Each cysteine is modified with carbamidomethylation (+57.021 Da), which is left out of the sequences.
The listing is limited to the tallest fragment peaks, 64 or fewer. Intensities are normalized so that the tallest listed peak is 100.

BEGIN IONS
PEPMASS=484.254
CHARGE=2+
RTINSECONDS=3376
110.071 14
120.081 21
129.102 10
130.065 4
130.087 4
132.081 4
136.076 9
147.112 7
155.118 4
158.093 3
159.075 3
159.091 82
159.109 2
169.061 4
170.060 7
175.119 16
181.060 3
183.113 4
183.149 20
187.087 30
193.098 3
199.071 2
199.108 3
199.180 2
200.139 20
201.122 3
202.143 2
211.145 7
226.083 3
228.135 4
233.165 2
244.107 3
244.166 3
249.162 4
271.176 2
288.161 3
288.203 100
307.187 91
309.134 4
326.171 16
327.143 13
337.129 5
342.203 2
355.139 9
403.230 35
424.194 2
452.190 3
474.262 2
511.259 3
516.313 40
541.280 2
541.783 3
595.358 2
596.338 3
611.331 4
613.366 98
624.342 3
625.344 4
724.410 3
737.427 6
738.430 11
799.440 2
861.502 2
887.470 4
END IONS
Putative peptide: [Glu->pyro-Glu]-EGWPLDIR (75%)
Peak assignments: 288.203 y2; 613.366 y5; 307.187 y5^2+; 159.091 imm. W; 516.313 y4; 403.230 y3; 183.149 internal PL-CO; 175.119 y1; 326.171 internal PLD; 327.143 a3; 355.139 b3; 211.145 internal PL; 337.129 b3-H2O; 169.061 b2; 158.093 y1-NH3; 452.190 b4; 596.338 y5-NH3; 244.107 internal GW; 799.440 y6; 271.176 y2-NH3; 595.358 y5-H2O; 342.203 internal LDI; 424.194 a4

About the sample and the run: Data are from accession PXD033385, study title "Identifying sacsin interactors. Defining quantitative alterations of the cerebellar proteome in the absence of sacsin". Organisms in this study: Homo sapiens and Mus musculus. Conditions of this sample: strain: C57BL/6; material: cerebellum; genotype: Sacs knockout; extract: whole tissue lysate (8 M urea); method: Orbitrap Exploris 480. Proteins were cut into peptides with trypsin. Fragmentation technique: HCD.